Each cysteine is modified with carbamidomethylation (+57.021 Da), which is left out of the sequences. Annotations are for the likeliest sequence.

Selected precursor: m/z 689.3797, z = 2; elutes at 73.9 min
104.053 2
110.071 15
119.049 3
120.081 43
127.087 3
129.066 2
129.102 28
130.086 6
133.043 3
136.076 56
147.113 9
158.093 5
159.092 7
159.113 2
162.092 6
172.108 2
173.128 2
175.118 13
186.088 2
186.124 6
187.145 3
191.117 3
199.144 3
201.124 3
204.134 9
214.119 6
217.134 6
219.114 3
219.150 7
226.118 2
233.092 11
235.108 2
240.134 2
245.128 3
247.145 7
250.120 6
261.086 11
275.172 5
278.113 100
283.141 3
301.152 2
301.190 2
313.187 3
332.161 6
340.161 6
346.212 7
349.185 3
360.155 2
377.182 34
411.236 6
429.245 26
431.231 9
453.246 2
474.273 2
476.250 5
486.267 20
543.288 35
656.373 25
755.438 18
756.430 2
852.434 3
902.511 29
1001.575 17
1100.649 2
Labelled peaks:
| m/z | ion |
|---|---|
| 147.11 | y1 +K |
| 204.13 | y2 +G |
| 275.17 | y3 +A |
| 429.25 | y5 +PG |
| 486.27 | y6 +G |
| 543.29 | y7 +G |
| 656.37 | y8 +L |
| 755.44 | y9 +V |
| 902.51 | y10 +F |
| 1001.58 | y11 +V |
| 1100.65 | y12 +V |
| 278.11 | b2 +YN |
| 377.18 | b3 +V |
| 476.25 | b4 +V |
| 129.10 | y1-H2O |
| 130.09 | y1-NH3 |
| 186.12 | y2-H2O |
| 261.09 | b2-NH3 |
| 360.16 | b3-NH3 |
| 250.12 | a2 |
| 349.19 | a3 |
| 129.07 | internal GA |
| 186.09 | internal GAG |
| 199.14 | internal VV |
| 214.12 | internal NV |
| 219.15 | internal VF-CO |
| 226.12 | internal PGA |
| 247.15 | internal VF |
| 283.14 | internal GPGA |
| 313.19 | internal NVV |
| 346.21 | internal VVF |
| 120.08 | immonium F |
| 136.08 | immonium Y |
Proposed sequence: YNVVFVLGGPGAGK (99%)
Modifications: none
Chemical formula: C65H100N16O17
Species: Dreissena polymorpha
Residues whose order the peaks leave open: Y1-N2, P10-G11

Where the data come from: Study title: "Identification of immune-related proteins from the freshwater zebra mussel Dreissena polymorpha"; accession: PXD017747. Sample source (organism): Dreissena polymorpha. Digestion enzyme: trypsin. The measurements were made on Q Exactive HF.